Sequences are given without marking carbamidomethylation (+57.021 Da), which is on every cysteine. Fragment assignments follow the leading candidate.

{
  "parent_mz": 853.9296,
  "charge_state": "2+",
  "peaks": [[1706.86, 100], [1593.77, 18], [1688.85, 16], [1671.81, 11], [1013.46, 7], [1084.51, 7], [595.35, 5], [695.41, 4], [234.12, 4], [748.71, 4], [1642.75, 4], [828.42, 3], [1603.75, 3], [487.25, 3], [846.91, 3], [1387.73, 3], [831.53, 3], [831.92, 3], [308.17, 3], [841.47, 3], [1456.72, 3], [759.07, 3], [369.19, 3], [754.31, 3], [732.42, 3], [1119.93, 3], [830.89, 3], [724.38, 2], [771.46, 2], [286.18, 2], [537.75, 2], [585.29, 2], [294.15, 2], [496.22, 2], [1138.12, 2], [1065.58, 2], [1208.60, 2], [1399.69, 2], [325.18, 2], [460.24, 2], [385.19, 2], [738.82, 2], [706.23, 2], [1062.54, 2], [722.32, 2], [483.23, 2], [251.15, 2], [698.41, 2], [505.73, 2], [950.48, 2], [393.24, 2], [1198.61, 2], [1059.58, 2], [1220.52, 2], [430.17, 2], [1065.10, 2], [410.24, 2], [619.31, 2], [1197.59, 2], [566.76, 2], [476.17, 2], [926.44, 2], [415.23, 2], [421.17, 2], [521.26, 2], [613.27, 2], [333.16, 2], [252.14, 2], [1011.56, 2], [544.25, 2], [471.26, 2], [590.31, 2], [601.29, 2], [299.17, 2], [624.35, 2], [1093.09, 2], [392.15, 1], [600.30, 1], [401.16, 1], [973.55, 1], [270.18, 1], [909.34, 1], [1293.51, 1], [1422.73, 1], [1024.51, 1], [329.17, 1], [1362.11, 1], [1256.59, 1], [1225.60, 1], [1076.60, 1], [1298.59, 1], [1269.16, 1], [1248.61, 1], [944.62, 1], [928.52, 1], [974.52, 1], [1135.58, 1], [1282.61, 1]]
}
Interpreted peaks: 926.44 y7, 1013.46 y8 +S, 1084.51 y9 +A, 1197.59 y10 +L, 1399.69 y12 +TT, 1456.72 y13 +G, 1593.77 y14 +H, 251.15 b2 +LH, 308.17 b3 +G, 1706.86 prec
Sequence: LHGTTLASDFNDFIR, very likely, 90%
Modified residues: none | Calculated monoisotopic mass: 1705.8424 Da | Error: +1.3 ppm | Explained intensity: 42% | Bond coverage: 7 of 14 | Protein: Outer dense fiber protein 2 (Odf2, A3KGW0) | Residues: 30-44 | Species: Mus musculus | Measured neutral mass: 1705.845 Da

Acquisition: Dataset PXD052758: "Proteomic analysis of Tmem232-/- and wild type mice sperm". The sample material stems from Mus musculus. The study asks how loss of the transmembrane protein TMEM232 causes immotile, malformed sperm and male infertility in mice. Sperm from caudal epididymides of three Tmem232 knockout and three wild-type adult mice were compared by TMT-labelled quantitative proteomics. The digesting enzyme was trypsin. Instrument | timsTOF Pro. Fragment peaks have been charge-reduced to 1+ wherever their charge could be determined.